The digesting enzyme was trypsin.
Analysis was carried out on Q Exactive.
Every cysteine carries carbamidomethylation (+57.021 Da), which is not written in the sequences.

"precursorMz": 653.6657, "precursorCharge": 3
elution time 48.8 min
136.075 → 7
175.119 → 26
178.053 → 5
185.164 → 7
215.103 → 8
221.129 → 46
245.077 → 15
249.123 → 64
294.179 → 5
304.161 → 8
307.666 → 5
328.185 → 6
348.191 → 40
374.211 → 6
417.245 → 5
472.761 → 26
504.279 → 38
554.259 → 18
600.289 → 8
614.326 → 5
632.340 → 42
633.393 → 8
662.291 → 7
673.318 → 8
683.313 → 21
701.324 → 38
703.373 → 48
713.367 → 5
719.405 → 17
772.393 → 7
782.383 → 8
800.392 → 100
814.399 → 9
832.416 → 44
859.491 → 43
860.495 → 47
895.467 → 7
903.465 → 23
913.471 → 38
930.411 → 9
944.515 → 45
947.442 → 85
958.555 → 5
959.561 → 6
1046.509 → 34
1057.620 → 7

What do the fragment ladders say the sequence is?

The neutral mass is 1957.975 Da for the 3+ precursor at m/z 653.6657.

y series, read from the C-terminus, beginning at water plus a proton (19.018):
y1 175.119: +156.101 = R
y2 304.161: +129.042 = E
y3 417.245: +113.084 = L/I
y4 504.279: +87.034 = S
y5 632.340: +128.061 = Q
y6 703.373: +71.033 = A
y7 832.416: +129.043 = E
y8 947.442: +115.026 = D
y9 1046.509: +99.067 = V
From the final y ion to the whole peptide (MH+): 912.47 = a gap of unknown composition

b ions, from the N-terminus, starting at a proton (1.007):
b 554.259: +553.252 = a gap of unknown composition
b 701.324: +147.065 = F
b 800.392: +99.068 = V
b 913.471: +113.079 = L/I

The steps fix [553.252]FVLVDEAQSLER, where a mass stands for residues that they leave open. Each L may be isoleucine.

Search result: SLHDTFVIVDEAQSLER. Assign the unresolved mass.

The gap of 553.252 is SLHDT, calculated 553.250.
Peptide mass: 1957.975 Da (calculated).

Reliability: 99%
Interpreted peaks: 175.119 = y1 | 304.161 = y2 | 417.245 = y3 | 504.279 = y4 | 632.340 = y5 | 703.373 = y6 | 832.416 = y7 | 947.442 = y8 | 1046.509 = y9 | 554.259 = b5 | 701.324 = b6 | 800.392 = b7 | 913.471 = b8 | 614.326 = y5-H2O | 307.666 = y5-H2O++ | 814.399 = y7-H2O | 930.411 = y8-NH3 | 683.313 = b6-H2O | 782.383 = b7-H2O | 895.467 = b8-H2O | 772.393 = a7 | 215.103 = internal VD | 245.077 = internal DE | 328.185 = internal IVD
Likely also present: TFVVPEPYIIK (2+), giving 249.123 = b2 | 348.191 = b3 | 633.393 = y5 | 859.491 = y7 | 958.555 = y8